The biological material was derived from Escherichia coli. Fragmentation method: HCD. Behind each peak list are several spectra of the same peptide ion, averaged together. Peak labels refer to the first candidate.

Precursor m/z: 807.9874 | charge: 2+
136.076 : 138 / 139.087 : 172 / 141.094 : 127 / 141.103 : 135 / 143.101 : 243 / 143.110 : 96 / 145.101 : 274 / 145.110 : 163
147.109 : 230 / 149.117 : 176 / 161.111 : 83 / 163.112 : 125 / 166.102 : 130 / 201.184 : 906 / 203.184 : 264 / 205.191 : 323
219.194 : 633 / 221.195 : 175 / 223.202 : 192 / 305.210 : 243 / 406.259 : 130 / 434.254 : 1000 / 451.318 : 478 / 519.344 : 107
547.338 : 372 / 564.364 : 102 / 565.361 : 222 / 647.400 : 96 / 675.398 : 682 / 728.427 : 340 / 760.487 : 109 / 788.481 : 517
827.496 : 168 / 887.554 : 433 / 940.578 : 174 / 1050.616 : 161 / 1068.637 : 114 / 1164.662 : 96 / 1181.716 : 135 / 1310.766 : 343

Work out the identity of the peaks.
y1 = 451.32, y2 = 565.36, y3 = 728.43, y4 = 827.50, y5 = 940.58, y6 = 1068.64, y7 = 1181.72, b1 = 434.25, b2 = 547.34, b3 = 675.40, b4 = 788.48, b5 = 887.55, b6 = 1050.62, b7 = 1164.66, a1 = 406.26, a2 = 519.34, a3 = 647.40, a4 = 760.49, Y immonium = 136.08, cleaved tag = 305.21

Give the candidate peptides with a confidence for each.
[+304.2054]-ELQLVYNK[+304.2054]
Certainty: very strong
Next best: none close

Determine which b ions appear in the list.
b1, b2, b3, b4, b5, b6 and b7.

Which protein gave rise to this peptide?
ATP synthase gamma chain (atpG, P0ABA6), residues 260 to 267.